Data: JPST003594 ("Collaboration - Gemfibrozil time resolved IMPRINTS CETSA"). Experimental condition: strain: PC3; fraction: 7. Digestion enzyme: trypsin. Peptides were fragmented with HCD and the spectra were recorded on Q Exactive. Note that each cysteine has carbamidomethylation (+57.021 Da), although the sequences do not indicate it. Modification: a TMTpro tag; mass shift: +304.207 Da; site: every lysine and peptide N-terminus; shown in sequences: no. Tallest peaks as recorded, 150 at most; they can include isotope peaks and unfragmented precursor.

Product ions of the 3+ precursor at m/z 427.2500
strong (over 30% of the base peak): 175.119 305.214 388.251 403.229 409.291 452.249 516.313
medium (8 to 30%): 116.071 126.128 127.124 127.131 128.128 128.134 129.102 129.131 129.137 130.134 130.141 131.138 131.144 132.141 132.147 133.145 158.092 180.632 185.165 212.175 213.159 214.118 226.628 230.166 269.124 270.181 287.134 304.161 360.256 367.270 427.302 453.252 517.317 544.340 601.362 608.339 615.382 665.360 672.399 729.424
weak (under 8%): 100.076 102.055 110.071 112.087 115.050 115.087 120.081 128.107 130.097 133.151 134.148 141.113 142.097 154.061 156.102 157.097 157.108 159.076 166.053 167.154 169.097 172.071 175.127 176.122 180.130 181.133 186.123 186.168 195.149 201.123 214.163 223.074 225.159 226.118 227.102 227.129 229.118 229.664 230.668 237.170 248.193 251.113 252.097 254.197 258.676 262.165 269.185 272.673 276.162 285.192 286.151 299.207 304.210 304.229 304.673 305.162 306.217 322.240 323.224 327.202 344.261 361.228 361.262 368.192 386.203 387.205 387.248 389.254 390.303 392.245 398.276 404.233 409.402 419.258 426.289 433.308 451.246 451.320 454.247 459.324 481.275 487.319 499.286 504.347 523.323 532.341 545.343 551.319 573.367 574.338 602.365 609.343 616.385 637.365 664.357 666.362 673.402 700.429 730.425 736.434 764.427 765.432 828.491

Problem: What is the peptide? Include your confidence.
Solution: M(ox)VGGVLVER 99%

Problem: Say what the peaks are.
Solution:
102.055: imm(E)
112.087: imm(R-NH3)
115.050: int(GG)
126.128: reporter ion
127.124: reporter ion
127.131: reporter ion
128.128: reporter ion
128.134: reporter ion
129.102: int(VG-CO)
129.131: reporter ion
129.137: reporter ion
130.134: reporter ion
130.141: reporter ion
131.138: reporter ion
131.144: reporter ion
132.141: reporter ion
132.147: reporter ion
133.145: reporter ion
133.151: reporter ion
134.148: reporter ion
157.097: int(VG)
157.108: y1-H2O
158.092: y1-NH3
175.119: y1
176.122: y1 iso1
185.165: int(VL-CO)
186.168: int(VL-CO) iso1
201.123: int(VE-CO)
213.159: int(VL)
214.118: int(VGG)
214.163: int(VL) iso1
229.118: int(VE)
270.181: int(GVL)
286.151: y2-H2O
287.134: y2-NH3
304.161: y2
305.214: whole tag
306.217: whole tag iso1
327.202: int(GGVL)
386.203: y3-NH3
387.205: y3-NH3 iso1
403.229: y3
404.233: y3 iso1
452.249: b1
453.252: b1 iso1
487.319: b2-CH4SO
499.286: y4-NH3
516.313: y4
517.317: y4 iso1
523.323: a2
544.340: b3-CH4SO
545.343: b3-CH4SO iso1
551.319: b2
601.362: b4-CH4SO
602.365: b4-CH4SO iso1
608.339: b3
609.343: b3 iso1
615.382: y5
616.385: y5 iso1
637.365: a4
665.360: b4
666.362: b4 iso1
672.399: y6
673.402: y6 iso1
700.429: b5-CH4SO
729.424: y7
730.425: y7 iso1
736.434: a5
764.427: b5
765.432: b5 iso1
828.491: y8

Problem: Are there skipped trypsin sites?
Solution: None were missed.